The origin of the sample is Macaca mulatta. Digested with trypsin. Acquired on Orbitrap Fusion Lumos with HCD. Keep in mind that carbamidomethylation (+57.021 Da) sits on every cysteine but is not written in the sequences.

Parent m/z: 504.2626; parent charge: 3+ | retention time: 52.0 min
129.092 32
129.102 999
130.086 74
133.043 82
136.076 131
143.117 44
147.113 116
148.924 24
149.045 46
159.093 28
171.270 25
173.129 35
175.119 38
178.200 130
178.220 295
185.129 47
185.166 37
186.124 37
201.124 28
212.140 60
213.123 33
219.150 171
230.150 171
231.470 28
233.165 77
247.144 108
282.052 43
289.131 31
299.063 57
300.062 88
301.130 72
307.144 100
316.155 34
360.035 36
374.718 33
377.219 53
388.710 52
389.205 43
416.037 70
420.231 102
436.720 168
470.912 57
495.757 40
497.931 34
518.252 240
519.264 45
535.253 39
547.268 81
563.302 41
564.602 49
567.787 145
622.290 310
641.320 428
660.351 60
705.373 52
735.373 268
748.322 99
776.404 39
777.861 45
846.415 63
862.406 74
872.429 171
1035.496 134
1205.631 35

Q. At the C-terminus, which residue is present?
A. Lysine, written K.

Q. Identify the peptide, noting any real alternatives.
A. TKFVYHLSDLCK
Estimated probability: 99%

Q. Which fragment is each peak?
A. 147.113 is y1; 307.144 is y2; 420.231 is y3; 535.253 is y4; 622.290 is y5; 735.373 is y6; 872.429 is y7; 436.720 is y7^2; 1035.496 is y8; 518.252 is y8^2; 567.787 is y9^2; 641.320 is y10^2; 705.373 is y11^2; 230.150 is b2; 377.219 is b3; 776.404 is b6; 388.710 is b6^2; 129.102 is y1-H2O; 130.086 is y1-NH3; 212.140 is b2-H2O; 213.123 is b2-NH3; 173.129 is int. LS-CO; 201.124 is int. LS; 219.150 is int. FV-CO; 247.144 is int. FV; 301.130 is int. YH; 547.268 is int. FVYH; 133.043 is imm. C(cam); 136.076 is imm. Y

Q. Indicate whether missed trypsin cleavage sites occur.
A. It contains 1, located after K2.

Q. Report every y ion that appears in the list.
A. y1, y2, y3, y4, y5, y6, y7, y8, y9, y10 and y11.